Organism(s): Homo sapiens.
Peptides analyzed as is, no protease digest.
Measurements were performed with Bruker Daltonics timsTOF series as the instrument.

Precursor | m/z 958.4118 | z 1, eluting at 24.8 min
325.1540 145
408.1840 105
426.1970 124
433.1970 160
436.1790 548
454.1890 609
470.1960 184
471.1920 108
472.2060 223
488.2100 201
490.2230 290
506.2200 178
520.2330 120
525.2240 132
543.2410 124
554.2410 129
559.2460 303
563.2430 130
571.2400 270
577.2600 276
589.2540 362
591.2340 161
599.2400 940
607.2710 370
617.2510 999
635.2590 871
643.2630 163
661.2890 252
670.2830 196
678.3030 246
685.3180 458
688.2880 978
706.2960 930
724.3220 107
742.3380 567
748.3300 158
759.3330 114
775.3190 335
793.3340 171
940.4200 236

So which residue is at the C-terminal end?
The residue is phenylalanine (F).

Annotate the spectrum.
y6 685.3180
y7 +G 742.3380
b5 472.2060
b6 +Y 635.2590
b7 +A 706.2960
b8 +S 793.3340
y7-H2O 724.3220
b5-H2O 454.1890
b6-H2O 617.2510
b7-H2O 688.2880
b8-H2O 775.3190
a6 607.2710
a7 678.3030
precursor-H2O 940.4200
int. PTYAS 520.2330

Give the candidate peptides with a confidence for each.
ESGPTYASF - confident